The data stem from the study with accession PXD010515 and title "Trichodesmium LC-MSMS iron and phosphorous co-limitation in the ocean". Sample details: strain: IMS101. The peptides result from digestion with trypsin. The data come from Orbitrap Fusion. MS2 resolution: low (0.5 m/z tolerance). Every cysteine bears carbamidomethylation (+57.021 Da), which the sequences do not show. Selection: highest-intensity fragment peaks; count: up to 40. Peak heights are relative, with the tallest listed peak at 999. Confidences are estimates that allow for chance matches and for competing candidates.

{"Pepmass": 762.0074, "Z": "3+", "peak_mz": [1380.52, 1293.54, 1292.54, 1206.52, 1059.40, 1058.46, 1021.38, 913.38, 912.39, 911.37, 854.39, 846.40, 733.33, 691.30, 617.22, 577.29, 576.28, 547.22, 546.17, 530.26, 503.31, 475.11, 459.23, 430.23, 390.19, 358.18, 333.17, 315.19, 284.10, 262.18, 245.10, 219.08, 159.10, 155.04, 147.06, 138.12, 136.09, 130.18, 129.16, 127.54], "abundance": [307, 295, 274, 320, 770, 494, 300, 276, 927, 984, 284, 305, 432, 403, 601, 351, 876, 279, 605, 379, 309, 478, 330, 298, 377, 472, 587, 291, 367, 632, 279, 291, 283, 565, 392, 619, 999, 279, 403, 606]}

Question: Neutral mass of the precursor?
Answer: First m/z − 1.00728, then × 3: 2283.000 Da.

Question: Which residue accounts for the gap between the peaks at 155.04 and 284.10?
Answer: Delta = 129.06; match: glutamate (E) (residue mass 129.04).

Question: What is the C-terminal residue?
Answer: Lysine [K].

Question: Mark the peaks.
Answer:
m/z 147.06: y1
m/z 262.18: y2
m/z 390.19: y3
m/z 576.28: y4
m/z 691.30: y5
m/z 854.39: y6
m/z 911.37: y7
m/z 1058.46: y8
m/z 1292.54: y10
m/z 155.04: b2
m/z 284.10: b3
m/z 129.16: y1-H2O
m/z 245.10: y2-NH3
m/z 136.09: imm. Y
m/z 159.10: imm. W
m/z 577.29: y4+i

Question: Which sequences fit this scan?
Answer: GPETLEDYSSFFGYDWKDK (very high)

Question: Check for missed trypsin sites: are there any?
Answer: 1, on the C-terminal side of K17.

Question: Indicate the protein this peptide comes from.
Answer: Photosystem II CP43 reaction center protein (psbC, Q118V6), residues 122 to 140.

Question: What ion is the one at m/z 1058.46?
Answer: m/z 1058.46 is due to y8, that is, the last 8 residues (FGYDWKDK), charge 1+.

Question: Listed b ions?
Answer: b2 and b3.